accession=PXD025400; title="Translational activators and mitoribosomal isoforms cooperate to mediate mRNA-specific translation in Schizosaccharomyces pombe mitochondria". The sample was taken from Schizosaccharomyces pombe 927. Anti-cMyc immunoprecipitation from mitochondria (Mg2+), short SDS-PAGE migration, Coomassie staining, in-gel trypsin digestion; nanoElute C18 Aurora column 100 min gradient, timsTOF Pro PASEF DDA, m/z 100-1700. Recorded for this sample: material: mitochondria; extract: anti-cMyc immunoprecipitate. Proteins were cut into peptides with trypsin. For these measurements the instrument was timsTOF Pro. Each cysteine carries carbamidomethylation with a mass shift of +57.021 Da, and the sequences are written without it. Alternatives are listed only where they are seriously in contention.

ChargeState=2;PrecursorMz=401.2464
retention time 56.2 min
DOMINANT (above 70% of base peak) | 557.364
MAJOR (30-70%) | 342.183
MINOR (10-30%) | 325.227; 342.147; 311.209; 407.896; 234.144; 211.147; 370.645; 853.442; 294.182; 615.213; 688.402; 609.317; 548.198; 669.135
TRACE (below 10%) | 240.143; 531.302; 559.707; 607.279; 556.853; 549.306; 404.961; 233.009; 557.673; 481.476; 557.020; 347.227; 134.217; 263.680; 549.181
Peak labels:
557.364  y5+
342.183  b3+
234.144  y2+
688.402  y6+
347.227  y3+
Match: LMPIISK
Match confidence: high, 99%
Calculated monoisotopic mass: 800.4830 Da; Explained intensity: 38%; Bond coverage: 5 of 6; Protein match: GPI ethanolamine phosphate transferase 2 (las21, Q09782); Position in protein: 549-555; Taxon: Schizosaccharomyces pombe; Observed mass: 800.478 Da; Residues the ladder does not order: S6-K7